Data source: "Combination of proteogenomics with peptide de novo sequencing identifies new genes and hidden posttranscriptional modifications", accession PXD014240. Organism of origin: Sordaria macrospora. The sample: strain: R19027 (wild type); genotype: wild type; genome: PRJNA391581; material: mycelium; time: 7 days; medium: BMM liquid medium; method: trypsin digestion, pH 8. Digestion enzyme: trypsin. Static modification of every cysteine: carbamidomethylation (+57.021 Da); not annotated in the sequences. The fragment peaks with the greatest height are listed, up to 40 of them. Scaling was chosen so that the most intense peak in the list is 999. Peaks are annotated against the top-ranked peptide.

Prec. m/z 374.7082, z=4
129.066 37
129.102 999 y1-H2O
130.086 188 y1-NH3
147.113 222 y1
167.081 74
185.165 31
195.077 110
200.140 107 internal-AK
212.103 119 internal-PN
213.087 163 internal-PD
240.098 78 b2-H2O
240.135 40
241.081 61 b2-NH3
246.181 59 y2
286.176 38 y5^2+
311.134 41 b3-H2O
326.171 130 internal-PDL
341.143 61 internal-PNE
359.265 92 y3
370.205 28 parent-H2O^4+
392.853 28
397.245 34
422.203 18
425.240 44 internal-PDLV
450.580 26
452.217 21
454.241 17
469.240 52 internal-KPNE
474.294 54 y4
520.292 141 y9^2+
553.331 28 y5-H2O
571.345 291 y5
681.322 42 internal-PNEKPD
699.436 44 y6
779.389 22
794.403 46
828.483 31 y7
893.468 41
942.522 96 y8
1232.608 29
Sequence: QEAKPNEKPDLVK
P(correct): 99%
Elemental formula: C65H110N18O22
Error: -0.3 ppm
Explained intensity: 85%
Cleavages seen: 9 of 12
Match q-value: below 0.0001